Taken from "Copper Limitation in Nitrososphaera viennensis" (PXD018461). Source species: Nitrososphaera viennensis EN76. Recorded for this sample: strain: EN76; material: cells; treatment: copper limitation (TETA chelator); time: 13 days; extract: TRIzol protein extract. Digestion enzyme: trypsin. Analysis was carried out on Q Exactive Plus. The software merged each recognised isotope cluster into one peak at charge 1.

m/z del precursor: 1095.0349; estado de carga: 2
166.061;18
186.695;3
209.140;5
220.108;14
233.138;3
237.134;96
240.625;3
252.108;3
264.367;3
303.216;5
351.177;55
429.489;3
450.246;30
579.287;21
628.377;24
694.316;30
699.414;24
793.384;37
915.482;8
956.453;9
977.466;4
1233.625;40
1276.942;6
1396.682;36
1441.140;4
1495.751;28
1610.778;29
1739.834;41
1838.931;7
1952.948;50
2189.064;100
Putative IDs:
1) VHNVEDVYGNFSEAPVERK	99%
Modified residues: none
Molecular formula: C96H145N27O32
Error: +0.2 ppm
Cleavages seen: 11 of 18
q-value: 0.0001
Neutral mass: 2188.055 Da
Stretches of unproven order: V1-H2, G9-F11, S12-E13, P15-E17, R18-K19
Peak assignments:
* 303.216 = y2
* 628.377 = y5
* 699.414 = y6
* 915.482 = y8
* 1233.625 = y11
* 1396.682 = y12
* 1495.751 = y13
* 1610.778 = y14
* 1739.834 = y15
* 1952.948 = y17
* 237.134 = b2
* 351.177 = b3
* 450.246 = b4
* 579.287 = b5
* 694.316 = b6
* 793.384 = b7
* 956.453 = b8
* 209.140 = a2
* 2189.064 = precursor
* 252.108 = int. HN